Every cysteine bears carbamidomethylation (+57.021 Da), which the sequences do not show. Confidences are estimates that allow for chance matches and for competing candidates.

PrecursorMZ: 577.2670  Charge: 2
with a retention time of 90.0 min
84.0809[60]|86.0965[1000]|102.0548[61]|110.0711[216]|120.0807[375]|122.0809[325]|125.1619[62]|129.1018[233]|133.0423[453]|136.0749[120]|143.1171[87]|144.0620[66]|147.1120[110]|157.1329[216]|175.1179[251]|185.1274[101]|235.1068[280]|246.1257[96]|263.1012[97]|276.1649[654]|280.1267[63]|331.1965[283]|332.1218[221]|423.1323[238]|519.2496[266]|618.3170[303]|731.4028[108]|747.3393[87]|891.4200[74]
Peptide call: DFCIVAGDTR [0.99]
Modifications: only the fixed ones; Monoisotopic mass: 1152.5234 Da; Mass error: -3.4 ppm; Bonds covered: 6 of 9; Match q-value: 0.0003; Stretches of unproven order: D1-F2, A6-D8
Explained peaks: 86.0965 imm L/I, 120.0807 imm F, 133.0423 imm C(cam), 175.1179 y1, 235.1068 a2, 263.1012 b2, 276.1649 y2, 423.1323 b3, 519.2496 y5, 618.3170 y6, 731.4028 y7

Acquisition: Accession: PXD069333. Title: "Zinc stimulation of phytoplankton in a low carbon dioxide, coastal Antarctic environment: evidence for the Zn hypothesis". The sample: organism: marine phytoplankton community (marine metagenome); material: seawater particulate biomass on GFF filter; setting: coastal Antarctic surface ocean, shipboard incubation. The proteins were cleaved with trypsin. The instrument in this experiment was Orbitrap Fusion.